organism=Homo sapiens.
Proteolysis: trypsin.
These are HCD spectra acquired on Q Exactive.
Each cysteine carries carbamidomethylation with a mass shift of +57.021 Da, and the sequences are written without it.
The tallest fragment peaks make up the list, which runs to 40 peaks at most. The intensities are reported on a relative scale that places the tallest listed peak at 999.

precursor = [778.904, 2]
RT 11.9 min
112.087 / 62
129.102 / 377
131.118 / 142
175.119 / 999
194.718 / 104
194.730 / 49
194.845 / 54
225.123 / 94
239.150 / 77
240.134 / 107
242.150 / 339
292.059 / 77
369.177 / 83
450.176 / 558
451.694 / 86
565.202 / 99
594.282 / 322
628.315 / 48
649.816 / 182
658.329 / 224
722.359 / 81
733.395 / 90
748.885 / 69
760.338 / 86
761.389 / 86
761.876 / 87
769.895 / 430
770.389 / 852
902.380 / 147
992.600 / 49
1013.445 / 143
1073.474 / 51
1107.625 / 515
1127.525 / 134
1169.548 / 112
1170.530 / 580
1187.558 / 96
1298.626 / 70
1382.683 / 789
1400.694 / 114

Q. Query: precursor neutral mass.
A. Computed: 1555.793 Da. Method: (m/z − 1.00728) × 2.

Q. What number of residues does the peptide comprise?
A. 13 amino acid residues.

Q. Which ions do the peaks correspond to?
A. y(1) +R (175.12), y(3) +CD (450.18), y(4) +D (565.20), y(10) (1187.56), y(10)²⁺ (594.28), y(11)²⁺ +K (658.33), y(12)²⁺ +Q (722.36), b(2) +LQ (242.15), b(9) (992.60), b(10) +D (1107.63), b(12) +CD (1382.68), y(9)-NH3 (1073.47), y(10)-H2O (1169.55), y(10)-NH3 (1170.53), y(11)-NH3 (1298.63), y(11)-NH3²⁺ (649.82), b(2)-NH3 (225.12), parent-H2O²⁺ (769.90), parent-NH3²⁺ (770.39), immonium R-NH3 (112.09)

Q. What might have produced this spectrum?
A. LQKPNAAIRDCDR
Est. probability: 0.99
Alternative assignments: none in contention